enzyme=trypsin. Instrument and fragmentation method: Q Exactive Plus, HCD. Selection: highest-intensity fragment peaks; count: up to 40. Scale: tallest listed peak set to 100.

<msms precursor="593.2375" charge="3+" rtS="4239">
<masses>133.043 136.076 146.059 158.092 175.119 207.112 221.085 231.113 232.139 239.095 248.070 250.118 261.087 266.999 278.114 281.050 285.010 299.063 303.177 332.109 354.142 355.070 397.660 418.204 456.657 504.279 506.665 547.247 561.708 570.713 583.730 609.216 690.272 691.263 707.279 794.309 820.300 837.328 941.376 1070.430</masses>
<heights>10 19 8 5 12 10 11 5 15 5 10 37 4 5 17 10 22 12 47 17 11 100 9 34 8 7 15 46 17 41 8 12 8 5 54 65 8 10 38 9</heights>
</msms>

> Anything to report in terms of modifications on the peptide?
Yes, it carries carbamidomethylation on C10.

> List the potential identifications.
NYTDDVEFSC(cam)EDAGR
Match confidence: 99%

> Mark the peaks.
y1 175.12, y2 232.14, y3 303.18, y4 418.20, y5 547.25, y6 707.28, y6++ 354.14, y7 794.31, y7++ 397.66, y8 941.38, y9 1070.43, b2 278.11, b5 609.22, b7 837.33, y1-NH3 158.09, b2-NH3 261.09, b6-H2O 690.27, b6-NH3 691.26, b7-NH3 820.30, a2 250.12, int(SC(cam)) 248.07, int(TDD) 332.11, C(cam) immonium 133.04, Y immonium 136.08

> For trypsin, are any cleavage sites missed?
No missed cleavages.

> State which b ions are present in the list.
b2, b5 and b7.